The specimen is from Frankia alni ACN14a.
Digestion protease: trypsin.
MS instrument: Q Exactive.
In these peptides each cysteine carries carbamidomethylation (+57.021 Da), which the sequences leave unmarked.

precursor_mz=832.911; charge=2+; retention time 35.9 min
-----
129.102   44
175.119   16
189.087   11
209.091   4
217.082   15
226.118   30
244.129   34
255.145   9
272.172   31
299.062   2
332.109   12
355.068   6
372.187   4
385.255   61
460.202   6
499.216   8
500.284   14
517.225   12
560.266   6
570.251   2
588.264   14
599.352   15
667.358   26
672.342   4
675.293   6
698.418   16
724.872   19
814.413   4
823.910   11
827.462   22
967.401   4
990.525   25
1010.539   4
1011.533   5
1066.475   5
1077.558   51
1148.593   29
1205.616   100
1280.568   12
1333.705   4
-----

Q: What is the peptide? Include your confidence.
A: SEDKGASYEVVDIPR (99%)

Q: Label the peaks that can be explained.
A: y1 175.119, y2 272.172, y3 385.255, y4 500.284, y5 599.352, y6 698.418, y7 827.462, y8 990.525, y9 1077.558, y10 1148.593, y11 1205.616, y12 1333.705, y12(2+) 667.358, y13(2+) 724.872, b2 217.082, b3 332.109, b4 460.202, b5 517.225, b6 588.264, b7 675.293, b9 967.401, b10 1066.475, b12 1280.568, y2-17 255.145, b5-18 499.216, b6-18 570.251, a2 189.087, a6 560.266, p-18(2+) 823.910, int. DK 244.129, int. DKGA 372.187

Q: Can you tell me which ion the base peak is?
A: m/z 1205.616 is assigned as y11, that is, the last 11 residues (GASYEVVDIPR), charge 1+.

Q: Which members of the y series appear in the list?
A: y1, y2, y3, y4, y5, y6, y7, y8, y9, y10, y11, y12 and y13.

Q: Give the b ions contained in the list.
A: b2, b3, b4, b5, b6, b7, b9, b10 and b12.